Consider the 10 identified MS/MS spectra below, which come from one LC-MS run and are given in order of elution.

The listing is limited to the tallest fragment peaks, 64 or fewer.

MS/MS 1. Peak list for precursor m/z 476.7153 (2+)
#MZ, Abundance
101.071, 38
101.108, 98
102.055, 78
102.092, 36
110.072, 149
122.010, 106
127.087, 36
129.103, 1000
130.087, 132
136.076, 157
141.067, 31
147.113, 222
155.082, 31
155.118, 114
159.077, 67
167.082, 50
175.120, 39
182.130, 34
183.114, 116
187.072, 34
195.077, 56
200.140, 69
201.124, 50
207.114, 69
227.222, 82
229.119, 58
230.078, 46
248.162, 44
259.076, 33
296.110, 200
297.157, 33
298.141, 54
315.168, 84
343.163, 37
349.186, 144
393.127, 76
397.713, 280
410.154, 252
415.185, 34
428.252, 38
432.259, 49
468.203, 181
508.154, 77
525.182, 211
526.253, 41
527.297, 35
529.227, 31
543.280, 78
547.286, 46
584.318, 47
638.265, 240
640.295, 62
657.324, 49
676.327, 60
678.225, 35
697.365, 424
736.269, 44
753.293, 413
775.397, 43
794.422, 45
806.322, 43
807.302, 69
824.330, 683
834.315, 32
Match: KADIDNC[+45.9877]K
Conf.: 90%
Source protein: Uncharacterized protein LOC796019 (zgc:174935, A0A8M1NEQ3)
Taxon: Danio rerio
Precursor neutral mass: 951.416 Da
Interpreted peaks:
129.103 y1-H2O
824.330 y7
753.293 y6
410.154 y3
638.265 y5
147.113 y1
525.182 y4
296.110 y2
468.203 p-NH3²⁺
130.087 y1-NH3
183.114 b2-NH3
101.108 a1
315.168 b3
543.280 b5
508.154 y4-NH3
393.127 y3-NH3
200.140 b2
807.302 y7-NH3
159.077 int AD-CO
640.295 b6-NH3
229.119 int DI
298.141 b3-NH3
201.124 int DI-CO
657.324 b6
230.078 int DN
736.269 y6-NH3
806.322 b7
526.253 b5-NH3
428.252 b4
343.163 int IDN
415.185 int ADID
182.130 b2-H2O
187.072 int AD
297.157 b3-H2O

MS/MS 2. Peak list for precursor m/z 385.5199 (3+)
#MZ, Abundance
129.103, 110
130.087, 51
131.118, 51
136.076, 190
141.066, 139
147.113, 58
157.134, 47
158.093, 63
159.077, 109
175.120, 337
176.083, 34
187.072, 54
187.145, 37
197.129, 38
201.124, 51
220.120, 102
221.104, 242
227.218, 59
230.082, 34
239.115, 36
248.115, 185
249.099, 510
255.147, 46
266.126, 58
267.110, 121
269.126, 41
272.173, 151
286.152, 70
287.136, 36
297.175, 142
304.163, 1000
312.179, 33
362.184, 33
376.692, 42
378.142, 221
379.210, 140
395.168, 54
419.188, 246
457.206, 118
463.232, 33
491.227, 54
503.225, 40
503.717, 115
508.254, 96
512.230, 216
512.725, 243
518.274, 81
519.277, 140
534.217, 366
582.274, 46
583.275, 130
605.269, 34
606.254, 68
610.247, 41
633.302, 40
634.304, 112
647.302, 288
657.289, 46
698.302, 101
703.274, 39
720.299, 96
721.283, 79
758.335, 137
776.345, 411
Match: LQHELDDER
Conf.: 99%
Molecular formula: C47H75N15O19
Monoisotopic mass: 1153.5364 Da
Intensity explained: 57%
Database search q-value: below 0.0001
Source protein: Unconventional myosin-Vb (myo5b, A0A8M9P3E4)
Taxon: Danio rerio
Precursor neutral mass: 1153.538 Da
Interpreted peaks:
304.163 y2
249.099 int HE-H2O
776.345 y6
534.217 y4
175.120 y1
647.302 y5
419.188 y3
512.725 y8-NH3²⁺
512.230 y8-H2O²⁺
379.210 b3
758.335 y6-H2O
267.110 int HE
457.206 y7²⁺
508.254 b4
286.152 y2-H2O
158.093 y1-NH3
266.126 int QH
491.227 b4-NH3
395.168 int QHE
239.115 int HE-CO
287.136 y2-NH3
362.184 b3-NH3

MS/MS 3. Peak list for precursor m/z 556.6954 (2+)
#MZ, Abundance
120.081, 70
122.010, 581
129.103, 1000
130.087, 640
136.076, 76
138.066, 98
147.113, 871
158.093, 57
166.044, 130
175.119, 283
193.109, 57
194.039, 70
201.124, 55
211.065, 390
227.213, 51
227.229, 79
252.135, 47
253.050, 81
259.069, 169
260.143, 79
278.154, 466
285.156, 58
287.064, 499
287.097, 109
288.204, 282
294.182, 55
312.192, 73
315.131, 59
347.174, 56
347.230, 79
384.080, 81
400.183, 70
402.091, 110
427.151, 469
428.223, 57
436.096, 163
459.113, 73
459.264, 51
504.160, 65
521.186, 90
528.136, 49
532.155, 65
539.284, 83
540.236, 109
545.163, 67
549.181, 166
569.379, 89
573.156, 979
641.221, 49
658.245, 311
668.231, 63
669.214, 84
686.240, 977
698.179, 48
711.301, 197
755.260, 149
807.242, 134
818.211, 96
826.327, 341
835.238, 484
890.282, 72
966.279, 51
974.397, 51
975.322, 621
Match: HC[+45.9877]DGNLC[+45.9877]MK
Conf.: 90%
Source protein: Signal recognition particle 9 kDa protein (srp9, Q7ZW94)
Taxon: Danio rerio
Precursor neutral mass: 1111.376 Da
Interpreted peaks:
129.103 y1-H2O
573.156 b5
686.240 b6
147.113 y1
130.087 y1-NH3
975.322 y8
287.064 b2
835.238 b7
427.151 y3
278.154 y2
826.327 y7
658.245 a6
711.301 y6
259.069 a2
436.096 int C[+45.9877]DGN
807.242 a7
402.091 b3
540.236 y4
287.097 int DGN
818.211 b7-NH3
669.214 b6-NH3
384.080 b3-H2O
260.143 y2-H2O
459.113 b4
400.183 int DGNL
545.163 a5
668.231 b6-H2O
285.156 int GNL
966.279 b8

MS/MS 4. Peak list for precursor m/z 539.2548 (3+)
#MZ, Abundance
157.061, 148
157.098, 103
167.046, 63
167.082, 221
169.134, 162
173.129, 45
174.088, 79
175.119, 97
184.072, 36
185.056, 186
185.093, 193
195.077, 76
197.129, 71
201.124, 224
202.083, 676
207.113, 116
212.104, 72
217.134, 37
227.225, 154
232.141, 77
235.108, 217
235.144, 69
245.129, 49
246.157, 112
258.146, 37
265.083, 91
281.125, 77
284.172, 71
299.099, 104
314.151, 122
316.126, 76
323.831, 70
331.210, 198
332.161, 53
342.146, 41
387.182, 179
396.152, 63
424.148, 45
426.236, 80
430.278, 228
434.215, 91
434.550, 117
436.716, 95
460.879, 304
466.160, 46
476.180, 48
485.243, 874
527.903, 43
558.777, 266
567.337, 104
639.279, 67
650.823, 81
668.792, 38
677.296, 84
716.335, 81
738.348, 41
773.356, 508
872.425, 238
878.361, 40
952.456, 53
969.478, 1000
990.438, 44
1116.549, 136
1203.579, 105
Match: SNNPSFPVGC[+45.9877]HVVGR
Conf.: 90%
Source protein: Prostaglandin reductase 1 (ptgr1.1, Q5PRB9)
Taxon: Danio rerio
Precursor neutral mass: 1614.743 Da
Interpreted peaks:
969.478 y9
485.243 y9²⁺
202.083 b2
773.356 y7
558.777 y10²⁺
872.425 y8
430.278 y4
167.082 int PS-H2O
235.108 int SF
331.210 y3
185.093 int PS
185.056 b2-NH3
387.182 y7²⁺
169.134 int PV-CO
1116.549 y10
314.151 int PSF-H2O
434.550 y12³⁺+i
207.113 int SF-CO
1203.579 y11
567.337 y5
299.099 b3-NH3
157.098 int VG
175.119 y1
436.716 y8²⁺
434.215 y12³⁺
650.823 y12²⁺
716.335 y6
174.088 a2
232.141 y2
316.126 b3
212.104 int NP
284.172 y5²⁺
197.129 int PV
639.279 int PVGC[+45.9877]HV
396.152 b4-NH3
952.456 y9-NH3
332.161 int PSF
245.129 int FP
217.134 int FP-CO
184.072 b2-H2O

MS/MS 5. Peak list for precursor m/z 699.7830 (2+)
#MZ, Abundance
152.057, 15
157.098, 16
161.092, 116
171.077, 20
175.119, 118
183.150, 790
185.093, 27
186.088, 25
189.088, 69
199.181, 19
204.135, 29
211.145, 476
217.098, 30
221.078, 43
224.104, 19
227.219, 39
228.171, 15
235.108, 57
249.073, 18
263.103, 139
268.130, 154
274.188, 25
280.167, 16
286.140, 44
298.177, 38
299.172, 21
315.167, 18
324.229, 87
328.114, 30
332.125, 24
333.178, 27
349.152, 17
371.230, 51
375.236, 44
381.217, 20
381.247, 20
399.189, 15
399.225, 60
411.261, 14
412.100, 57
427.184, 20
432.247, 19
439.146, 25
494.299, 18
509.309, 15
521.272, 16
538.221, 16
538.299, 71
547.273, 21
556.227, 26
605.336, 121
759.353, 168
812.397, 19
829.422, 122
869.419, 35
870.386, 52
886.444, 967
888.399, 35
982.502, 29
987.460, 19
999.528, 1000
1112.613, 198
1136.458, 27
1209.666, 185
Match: FDC[+45.9877]VEPDDVEGK
Conf.: 90%
Source protein: Histone acetyltransferase type B catalytic subunit (hat1, Q66HU5)
Taxon: Danio rerio
Precursor neutral mass: 1397.551 Da
Interpreted peaks:
759.353 y7
263.103 b2
235.108 a2
412.100 b3
870.386 y8-H2O
888.399 y8
204.135 y2
1136.458 y10
333.178 y3
547.273 y5
987.460 y9
432.247 y4
315.167 y3-H2O
Apparently also in the isolation window: TSPILGQYYTVR (2+, m/z 699.38): y1 175.119, b2 189.088, y2 274.188, b3 286.140, y3 375.236, b4 399.225, y4 538.299, y6 829.422, y7 886.444, y8 999.528, y9 1112.613, y10 1209.666

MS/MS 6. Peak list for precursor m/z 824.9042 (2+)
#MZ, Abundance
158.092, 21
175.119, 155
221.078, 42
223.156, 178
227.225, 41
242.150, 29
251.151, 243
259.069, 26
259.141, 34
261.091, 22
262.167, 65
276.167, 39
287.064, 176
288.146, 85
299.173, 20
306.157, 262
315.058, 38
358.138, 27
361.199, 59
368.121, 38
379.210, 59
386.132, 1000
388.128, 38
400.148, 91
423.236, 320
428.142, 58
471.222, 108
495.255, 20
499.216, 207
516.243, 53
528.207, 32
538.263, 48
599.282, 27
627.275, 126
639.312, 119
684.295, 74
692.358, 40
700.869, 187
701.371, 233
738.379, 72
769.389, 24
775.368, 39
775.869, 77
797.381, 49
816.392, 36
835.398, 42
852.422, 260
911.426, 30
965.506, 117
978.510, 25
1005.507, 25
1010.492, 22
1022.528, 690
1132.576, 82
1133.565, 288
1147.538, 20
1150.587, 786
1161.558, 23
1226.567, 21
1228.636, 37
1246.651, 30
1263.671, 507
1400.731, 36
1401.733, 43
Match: VC[+45.9877]HLQGINVTDFTR
Conf.: 90%
Source protein: Myosin-11a isoform X1 (myh11a, A0A8M9QFE6)
Taxon: Danio rerio
Precursor neutral mass: 1647.794 Da
Interpreted peaks:
386.132 b3
1150.587 y10
1022.528 y9
1263.671 y11
423.236 y3
1133.565 y10-NH3
852.422 y7
251.151 int HL
701.371 y12²⁺+i
499.216 b4
700.869 y12²⁺
223.156 int HL-CO
287.064 int C[+45.9877]H
175.119 y1
627.275 b5
639.312 y5
965.506 y8
471.222 a4
400.148 int C[+45.9877]HL
1132.576 y10-H2O
684.295 b6
738.379 y6
379.210 int HLQ
797.381 b7
538.263 y4
1401.733 y12+i
835.398 y7-NH3
221.078 a2
692.358 y12-NH3²⁺
775.368 y13²⁺
276.167 y2
368.121 b3-H2O
816.392 p-NH3²⁺
1400.731 y12
259.141 y2-NH3
528.207 int C[+45.9877]HLQ
1246.651 y11-NH3
911.426 b8
242.150 int LQ
358.138 a3
599.282 a5
259.069 int C[+45.9877]H-CO
1005.507 y9-NH3
769.389 a7
1010.492 b9
1226.567 b11
158.092 y1-NH3
299.173 int LQG

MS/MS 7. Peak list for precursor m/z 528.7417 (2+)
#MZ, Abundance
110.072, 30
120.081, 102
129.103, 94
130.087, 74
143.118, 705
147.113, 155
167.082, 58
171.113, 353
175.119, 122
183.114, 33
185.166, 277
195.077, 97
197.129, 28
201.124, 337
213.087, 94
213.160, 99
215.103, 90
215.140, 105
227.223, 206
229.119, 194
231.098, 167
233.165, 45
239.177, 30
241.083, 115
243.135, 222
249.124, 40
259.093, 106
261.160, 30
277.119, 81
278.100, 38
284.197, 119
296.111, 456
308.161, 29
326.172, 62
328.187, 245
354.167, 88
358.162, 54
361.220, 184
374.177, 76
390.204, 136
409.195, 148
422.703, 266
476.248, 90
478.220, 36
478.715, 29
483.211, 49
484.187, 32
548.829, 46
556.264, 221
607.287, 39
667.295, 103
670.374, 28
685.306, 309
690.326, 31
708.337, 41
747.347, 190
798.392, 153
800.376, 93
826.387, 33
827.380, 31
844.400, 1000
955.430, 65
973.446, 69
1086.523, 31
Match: EEIEFIC[+45.9877]K
Conf.: 90%
Source protein: T-complex protein 1 subunit delta (cct4, Q6PH46)
Taxon: Danio rerio
Precursor neutral mass: 1055.469 Da
Interpreted peaks:
296.111 y2
685.306 y5
556.264 y4
231.098 a2
147.113 y1
798.392 y6
409.195 y3
390.204 int IEF
241.083 b2-H2O
259.093 b2
667.295 y5-H2O
120.081 Imm-F
129.103 y1-H2O
354.167 b3-H2O
130.087 y1-NH3
483.211 b4-H2O
278.100 y2-H2O

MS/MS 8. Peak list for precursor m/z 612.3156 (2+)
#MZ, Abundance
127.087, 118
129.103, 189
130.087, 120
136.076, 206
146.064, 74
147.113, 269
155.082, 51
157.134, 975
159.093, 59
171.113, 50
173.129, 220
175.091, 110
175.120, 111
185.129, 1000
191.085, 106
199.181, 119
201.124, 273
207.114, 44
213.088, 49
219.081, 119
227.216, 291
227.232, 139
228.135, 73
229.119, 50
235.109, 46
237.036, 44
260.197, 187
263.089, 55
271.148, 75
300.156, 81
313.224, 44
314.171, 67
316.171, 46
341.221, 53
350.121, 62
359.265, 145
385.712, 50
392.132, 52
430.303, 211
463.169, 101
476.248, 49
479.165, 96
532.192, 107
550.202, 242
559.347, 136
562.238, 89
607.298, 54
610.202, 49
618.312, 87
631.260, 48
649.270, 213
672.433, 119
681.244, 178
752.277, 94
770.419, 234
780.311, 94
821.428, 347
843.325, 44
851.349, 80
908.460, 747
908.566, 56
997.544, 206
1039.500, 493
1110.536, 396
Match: IAMSC[+45.9877]LEAVIK
Conf.: 90%
Source protein: DNA mismatch repair protein (msh2, Q803R6)
Taxon: Danio rerio
Precursor neutral mass: 1222.617 Da
Interpreted peaks:
185.129 b2
157.134 a2
908.460 y8
1039.500 y9
1110.536 y10
821.428 y7
147.113 y1
430.303 y4
129.103 y1-H2O
260.197 y2
359.265 y3
559.347 y5
130.087 y1-NH3
219.081 int MS
672.433 y6
191.085 int MS-CO
463.169 int C[+45.9877]LEA
479.165 int SC[+45.9877]LE
300.156 int EAV
314.171 int LEA
350.121 int SC[+45.9877]L
263.089 int C[+45.9877]L
392.132 int C[+45.9877]LE
171.113 int AV
316.171 b3
237.036 int SC[+45.9877]

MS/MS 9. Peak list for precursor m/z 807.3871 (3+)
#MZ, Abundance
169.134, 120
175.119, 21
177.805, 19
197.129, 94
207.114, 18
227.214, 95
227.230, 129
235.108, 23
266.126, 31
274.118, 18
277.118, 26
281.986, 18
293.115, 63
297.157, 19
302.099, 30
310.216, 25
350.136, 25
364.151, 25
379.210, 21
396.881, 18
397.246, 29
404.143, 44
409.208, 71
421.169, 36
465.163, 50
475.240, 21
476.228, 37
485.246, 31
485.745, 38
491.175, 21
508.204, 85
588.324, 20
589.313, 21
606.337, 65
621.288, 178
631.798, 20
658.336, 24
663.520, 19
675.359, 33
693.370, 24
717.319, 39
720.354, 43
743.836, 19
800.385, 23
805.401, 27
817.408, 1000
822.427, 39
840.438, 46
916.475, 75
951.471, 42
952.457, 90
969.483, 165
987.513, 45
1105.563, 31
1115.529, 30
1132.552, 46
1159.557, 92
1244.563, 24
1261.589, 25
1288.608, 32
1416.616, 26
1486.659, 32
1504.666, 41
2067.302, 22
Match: QHLGGISFEYEGDAVPVLSPC[+45.9877]R
Conf.: 90%
Source protein: Mitochondrial-processing peptidase subunit beta (uqcrc1, Q6PBH6)
Taxon: Danio rerio
Precursor neutral mass: 2419.139 Da
Interpreted peaks:
817.408 y7
621.288 y5
969.483 b9
169.134 int VP-CO
197.129 int VP
1159.557 y11
952.457 b9-NH3
508.204 y4
916.475 y8
409.208 y7²⁺
606.337 b6
293.115 int EY
465.163 int YEGD
1132.552 b10
840.438 b8
987.513 y9
404.143 y3-NH3
720.354 y6
951.471 b9-H2O
1504.666 b14
717.319 b13²⁺
822.427 b8-H2O
485.745 y9-NH3²⁺
476.228 b5-NH3
421.169 y3
675.359 b7-H2O
1486.659 b14-H2O
1288.608 y12
485.246 b9²⁺
266.126 b2
302.099 int EGD
1115.529 b10-NH3
397.246 int PVLS
277.118 int FE
1416.616 b13-NH3
364.151 int SFE
310.216 int PVL
1261.589 b11
350.136 int YEG
693.370 b7
1244.563 b11-NH3
800.385 y7-NH3
235.108 int SF
589.313 b6-NH3
379.210 b3
175.119 y1
475.240 b5-H2O
491.175 y4-NH3
588.324 b6-H2O
743.836 b14-H2O²⁺
207.114 int SF-CO

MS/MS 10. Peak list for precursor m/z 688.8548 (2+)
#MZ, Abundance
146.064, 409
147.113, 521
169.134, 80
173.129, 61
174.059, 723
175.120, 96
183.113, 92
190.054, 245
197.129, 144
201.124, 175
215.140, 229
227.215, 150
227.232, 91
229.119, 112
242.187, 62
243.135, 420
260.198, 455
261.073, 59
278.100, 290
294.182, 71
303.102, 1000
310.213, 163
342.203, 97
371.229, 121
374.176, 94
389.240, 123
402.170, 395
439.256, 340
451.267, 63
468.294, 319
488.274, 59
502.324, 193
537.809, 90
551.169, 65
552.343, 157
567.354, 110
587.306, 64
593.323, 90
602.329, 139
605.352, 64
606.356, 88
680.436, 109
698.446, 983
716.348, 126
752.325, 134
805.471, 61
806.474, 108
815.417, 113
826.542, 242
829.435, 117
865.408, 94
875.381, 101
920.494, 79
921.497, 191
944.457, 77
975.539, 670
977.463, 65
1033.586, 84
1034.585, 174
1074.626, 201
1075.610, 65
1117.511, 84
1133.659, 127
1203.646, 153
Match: [+42.0106]-MEVC[+45.9877]KPVLELK
Conf.: 90%
Source protein: Meiosis regulator and mRNA stability factor 1 isoform X1 (marf1, A0AC58JSS4)
Taxon: Danio rerio
Precursor neutral mass: 1375.695 Da
Interpreted peaks:
303.102 b2
698.446 y6
174.059 b1
975.539 y8
147.113 y1
260.198 y2
243.135 int LE
146.064 a1
402.170 b3
439.256 int PVLE
278.100 int C[+45.9877]K
826.542 y7
215.140 int LE-CO
502.324 y4
201.124 int EV-CO
310.213 int PVL
552.343 int PVLEL
1203.646 y10
197.129 int PV
602.329 y10²⁺
389.240 y3
371.229 y3-H2O
229.119 int EV
680.436 y6-H2O
875.381 b7
342.203 int VLE
374.176 a3
593.323 y10-H2O²⁺
537.809 y9²⁺
1117.511 b9
169.134 int PV-CO
551.169 b4
242.187 y2-H2O
488.274 y8²⁺

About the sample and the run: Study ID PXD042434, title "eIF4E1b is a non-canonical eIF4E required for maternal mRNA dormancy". Taxon: Danio rerio. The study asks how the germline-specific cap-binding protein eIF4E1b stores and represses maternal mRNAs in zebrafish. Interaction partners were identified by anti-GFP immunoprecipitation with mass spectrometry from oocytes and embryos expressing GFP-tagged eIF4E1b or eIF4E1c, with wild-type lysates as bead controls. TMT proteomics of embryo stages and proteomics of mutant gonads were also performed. Protein cleavage by trypsin. Fragment ions were generated by HCD.